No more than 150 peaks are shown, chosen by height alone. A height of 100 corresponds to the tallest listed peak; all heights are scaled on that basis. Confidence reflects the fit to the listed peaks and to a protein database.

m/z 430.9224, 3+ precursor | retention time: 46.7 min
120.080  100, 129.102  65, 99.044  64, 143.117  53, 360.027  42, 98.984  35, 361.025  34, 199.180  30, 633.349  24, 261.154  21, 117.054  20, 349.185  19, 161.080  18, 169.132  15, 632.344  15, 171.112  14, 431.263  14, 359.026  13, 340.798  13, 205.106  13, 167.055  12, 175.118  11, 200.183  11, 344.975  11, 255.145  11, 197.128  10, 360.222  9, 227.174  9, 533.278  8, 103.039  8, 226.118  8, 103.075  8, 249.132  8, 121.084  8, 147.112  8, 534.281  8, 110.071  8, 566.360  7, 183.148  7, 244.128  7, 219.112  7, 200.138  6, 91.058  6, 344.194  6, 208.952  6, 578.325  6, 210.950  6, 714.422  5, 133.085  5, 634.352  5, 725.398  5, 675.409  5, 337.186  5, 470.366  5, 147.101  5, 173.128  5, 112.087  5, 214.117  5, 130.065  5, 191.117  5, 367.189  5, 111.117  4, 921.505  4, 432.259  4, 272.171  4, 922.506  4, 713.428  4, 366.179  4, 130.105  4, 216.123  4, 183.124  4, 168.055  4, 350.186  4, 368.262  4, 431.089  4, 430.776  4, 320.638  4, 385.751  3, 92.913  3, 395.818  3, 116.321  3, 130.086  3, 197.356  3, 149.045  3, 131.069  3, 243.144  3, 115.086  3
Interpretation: GIAKPVFFAVNK
Est. probability: 99%
Alternatives: none
PTMs: none
Molecular formula: C63H99N15O14
Precursor error: -3.3 ppm
Intensity explained: 33%
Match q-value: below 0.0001
From protein: GTPase Der (der, A0A0K2GJ36)
Location: 121-132
Observed mass: 1289.745 Da
What each peak is: 120.080 is immonium F, 129.102 is y1-H2O+, 143.117 is a2+, 261.154 is y2+, 171.112 is b2+, 360.222 is y3+, 121.084 is immonium F isotope, 147.112 is y1+, 566.360 is b6+, 244.128 is y2-NH3+, 344.194 is internal-PVF, 578.325 is y5+, 725.398 is y6+, 921.505 is y8+, 922.506 is y8+ isotope, 713.428 is b7+, 366.179 is internal-FFA, 130.105 is y1-H2O+ isotope, 130.086 is y1-NH3+, 243.144 is y2-H2O+

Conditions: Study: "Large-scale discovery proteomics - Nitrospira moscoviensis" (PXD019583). The sample comes from Nitrospira moscoviensis. The sample: run type: fraction series; strain: M-1; genome: NZ_CP011801.1; material: cells; medium: NOB mineral salts medium with nitrite; setting: membrane bioreactor, steady state; extract: soluble protein fraction, high pH reversed-phase fractionated; fraction: high pH fraction 8. The protease used was trypsin. Instrument for these spectra: Q Exactive.